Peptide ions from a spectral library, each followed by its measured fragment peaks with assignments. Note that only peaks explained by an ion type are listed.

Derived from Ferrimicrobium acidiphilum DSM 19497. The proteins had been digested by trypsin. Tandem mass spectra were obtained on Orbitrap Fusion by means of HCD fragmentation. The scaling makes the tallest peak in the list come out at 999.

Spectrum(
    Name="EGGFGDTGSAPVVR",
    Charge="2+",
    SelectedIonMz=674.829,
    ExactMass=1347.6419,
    moz=np.array([120.0805, 169.0604, 175.1186, 177.1021, 187.0714, 205.0970, 217.0821, 226.0822, 244.0928, 262.1189, 274.1039, 274.1876, 320.1242, 363.1666, 373.1513, 377.1460, 384.7233, 391.1617, 421.1739, 430.1725, 442.2365, 453.2825, 470.3091, 470.7464, 541.3470, 544.2816, 545.2001, 553.2873, 563.2112, 572.7927, 601.3022, 628.3792, 646.2485, 665.8245, 685.4005, 703.2696, 768.4379, 786.4487, 861.3370, 883.4639, 901.4756, 940.4860, 958.4961, 1105.5640, 1162.5863]),
    h=np.array([285, 51, 92, 115, 20, 46, 22, 24, 125, 33, 31, 47, 64, 140, 129, 50, 22, 29, 17, 112, 34, 39, 418, 49, 206, 36, 68, 31, 30, 40, 23, 243, 104, 77, 769, 25, 40, 742, 20, 63, 422, 117, 999, 76, 36]),
    label=["Imm-F", "b2-H2O", "y1", "internal-GF-CO", "b2", "internal-GF", "internal-DT", "b3-H2O", "b3", "internal-GGF", "internal-GDT", "y2", "internal-FGD", "a4", "b4-H2O", "internal-GFGD", "y8-H2O^2+", "b4", "internal-FGDT", "b5-H2O", "y9-H2O^2+", "y4-NH3", "y4", "y10-H2O^2+", "y5", "y11-H2O^2+", "b6-H2O", "y11^2+", "b6", "y12-H2O^2+", "y13-H2O^2+", "y6", "b7-H2O", "precursor-H2O^2+", "y7", "b8-H2O", "y8-H2O", "y8", "b10-H2O", "y9-H2O", "y9", "y10-H2O", "y10", "y11", "y12"]
)
Est. probability: 99%

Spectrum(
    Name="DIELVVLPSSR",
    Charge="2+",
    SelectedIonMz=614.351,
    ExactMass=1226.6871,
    moz=np.array([175.1190, 185.1643, 201.1227, 213.1594, 215.1381, 229.1178, 243.1333, 324.1902, 342.2014, 349.1830, 358.1607, 429.2074, 441.2696, 443.2501, 446.2357, 471.2448, 542.3187, 559.3198, 570.3137, 658.3891, 669.3842, 757.4576, 870.5416, 999.5837]),
    h=np.array([13, 32, 266, 22, 29, 233, 60, 14, 26, 13, 442, 36, 18, 21, 547, 346, 44, 410, 207, 999, 98, 636, 321, 212]),
    label=["y1", "internal-LV-CO", "a2", "internal-LV", "internal-IE-CO", "b2", "internal-IE", "internal-ELV-H2O", "internal-ELV", "y3", "b3", "y4-NH3", "internal-ELVV", "a4", "y4", "b4", "a5", "y5", "b5", "y6", "b6", "y7", "y8", "y9"]
)
Est. probability: 99%

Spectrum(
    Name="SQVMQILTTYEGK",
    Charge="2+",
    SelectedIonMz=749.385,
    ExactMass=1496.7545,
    moz=np.array([129.1019, 136.0755, 147.1124, 188.1029, 198.0872, 199.0712, 203.1210, 204.1341, 216.0977, 231.1160, 242.1494, 260.1058, 265.1179, 293.1118, 297.1551, 298.1397, 315.1665, 333.1770, 359.1754, 373.1900, 428.1955, 446.2071, 472.2605, 486.2762, 496.2409, 517.7770, 556.2498, 574.2679, 597.2884, 669.3426, 680.3238, 687.3511, 696.8597, 698.3361, 793.4092, 800.4340, 811.4203, 906.4904, 924.5040, 1034.5507, 1035.5391, 1052.5618, 1148.5609, 1165.5938, 1183.6011, 1264.6527, 1265.6476, 1282.6693]),
    h=np.array([17, 15, 17, 27, 17, 58, 32, 100, 999, 27, 17, 60, 15, 14, 14, 43, 546, 78, 85, 38, 23, 71, 25, 17, 150, 27, 16, 63, 207, 25, 15, 71, 13, 383, 28, 24, 560, 28, 431, 49, 198, 445, 29, 31, 797, 21, 39, 494]),
    label=["y1-H2O", "Imm-Y", "y1", "a2", "b2-H2O", "b2-NH3", "internal-VM-CO", "y2", "b2", "internal-VM", "internal-QI", "internal-MQ", "internal-TY", "internal-YE", "b3-H2O", "b3-NH3", "b3", "y3", "internal-QVM", "internal-MQI", "b4-H2O", "b4", "internal-VMQI", "internal-MQIL", "y4", "y9-H2O^2+", "b5-H2O", "b5", "y5", "b6-H2O", "y6-H2O", "b6", "y12-H2O^2+", "y6", "y7-H2O", "b7", "y7", "y8-H2O", "y8", "y9-H2O", "y9-NH3", "y9", "b10-NH3", "b10", "y10", "y11-H2O", "y11-NH3", "y11"]
)
Est. probability: 99%

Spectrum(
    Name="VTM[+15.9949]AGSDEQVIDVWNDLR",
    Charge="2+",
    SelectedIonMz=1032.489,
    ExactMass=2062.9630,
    moz=np.array([175.1184, 288.2038, 330.1497, 348.1584, 403.2299, 419.1989, 448.2206, 476.2218, 517.2726, 545.2355, 678.2839, 703.3546, 802.4257, 917.4482, 932.4400, 932.9395, 935.3769, 1000.4872, 1016.4446, 1023.4891, 1030.5339, 1034.4547, 1129.5956, 1147.5341, 1257.6660, 1262.5615, 1361.6394, 1386.7140, 1501.7306, 1588.7610, 1645.7825, 1716.8231]),
    h=np.array([64, 217, 95, 99, 97, 111, 73, 113, 282, 76, 129, 999, 306, 994, 76, 128, 209, 105, 127, 185, 935, 279, 477, 117, 294, 126, 111, 191, 332, 264, 477, 382]),
    label=["y1", "y2", "b3-H2O", "b3", "y3", "b4", "a5", "b5", "y4", "b6-H2O", "b7", "y5", "y6", "y7", "y16^2+", "y16^2+ iso1", "b9", "precursor-CH4SO^2+", "b10-H2O", "precursor-H2O^2+", "y8", "b10", "y9", "b11", "y10", "b12", "b13", "y11", "y12", "y13", "y14", "y15"]
)
Est. probability: 99%

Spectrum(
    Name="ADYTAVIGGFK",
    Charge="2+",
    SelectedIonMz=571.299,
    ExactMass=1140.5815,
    moz=np.array([120.0805, 129.1020, 130.0863, 136.0753, 147.1125, 159.0760, 173.0929, 187.0709, 237.1234, 247.1069, 265.1181, 272.1601, 294.1818, 318.1456, 336.1571, 350.1349, 351.2025, 408.2243, 433.1713, 451.1833, 469.2601, 478.2633, 504.2104, 521.3086, 522.2220, 526.7740, 562.2924, 620.3774, 691.4140, 792.4617, 937.5183, 955.5253, 1070.5507]),
    h=np.array([32, 36, 21, 775, 52, 101, 24, 103, 135, 58, 124, 29, 49, 54, 18, 81, 60, 369, 115, 52, 82, 21, 59, 402, 43, 58, 56, 470, 999, 804, 54, 326, 86]),
    label=["Imm-F", "y1-H2O", "y1-NH3", "Imm-Y", "y1", "a2", "internal-TA", "b2", "internal-YT-CO", "internal-YT-H2O", "internal-YT", "internal-TAV", "y2", "internal-YTA-H2O", "internal-YTA", "b3", "y3", "y4", "b4-H2O", "b4", "y9-H2O^2+", "y9^2+", "b5-H2O", "y5", "b5", "y10-H2O^2+", "precursor-H2O^2+", "y6", "y7", "y8", "y9-H2O", "y9", "y10"]
)
Est. probability: 99%